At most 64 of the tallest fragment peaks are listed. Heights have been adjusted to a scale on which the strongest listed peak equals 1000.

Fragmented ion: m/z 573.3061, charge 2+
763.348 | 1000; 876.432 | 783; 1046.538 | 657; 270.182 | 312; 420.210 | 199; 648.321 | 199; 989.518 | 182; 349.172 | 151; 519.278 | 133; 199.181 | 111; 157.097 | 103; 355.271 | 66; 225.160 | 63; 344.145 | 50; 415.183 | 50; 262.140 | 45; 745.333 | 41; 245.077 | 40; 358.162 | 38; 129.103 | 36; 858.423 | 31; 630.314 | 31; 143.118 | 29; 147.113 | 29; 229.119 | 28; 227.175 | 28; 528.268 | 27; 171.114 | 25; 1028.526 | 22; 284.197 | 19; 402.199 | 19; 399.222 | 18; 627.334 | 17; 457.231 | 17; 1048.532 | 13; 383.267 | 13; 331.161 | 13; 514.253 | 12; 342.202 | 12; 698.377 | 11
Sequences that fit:
1) VGLIDEVASDK, 99%
Elemental formula: C49H84N12O19; Monoisotopic mass: 1144.5976 Da; Precursor error: +0.1 ppm; Backbone bonds with an ion: 10 of 10; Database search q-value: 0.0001; Source protein: Enoyl-CoA delta isomerase 1, mitochondrial (LOC113501328, A0A7E5WCV4); Organism: Trichoplusia ni; Residues the ladder does not order: none
Annotation: 129.103 is a2, 143.118 is int GL-CO, 147.113 is y1, 157.097 is b2, 171.114 is int GL, 199.181 is int LI-CO, 227.175 is int LI, 229.119 is int ID, 245.077 is int DE, 262.140 is y2, 270.182 is b3, 284.197 is int GLI, 331.161 is y3-H2O, 342.202 is int LID, 344.145 is int DEV, 349.172 is y3, 355.271 is a4, 358.162 is int IDE, 383.267 is b4, 399.222 is int GLID, 402.199 is y4-H2O, 415.183 is int DEVA, 420.210 is y4, 457.231 is int IDEV, 519.278 is y5, 627.334 is b6, 630.314 is y6-H2O, 648.321 is y6, 745.333 is y7-H2O, 763.348 is y7, 858.423 is y8-H2O, 876.432 is y8, 989.518 is y9, 1028.526 is y10-H2O, 1046.538 is y10

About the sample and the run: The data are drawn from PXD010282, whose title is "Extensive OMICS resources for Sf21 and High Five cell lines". The study covers Spodoptera frugiperda and Trichoplusia ni. Digestion: trypsin. Fragment m/z values are singly charged equivalents where a charge could be assigned, and as recorded otherwise.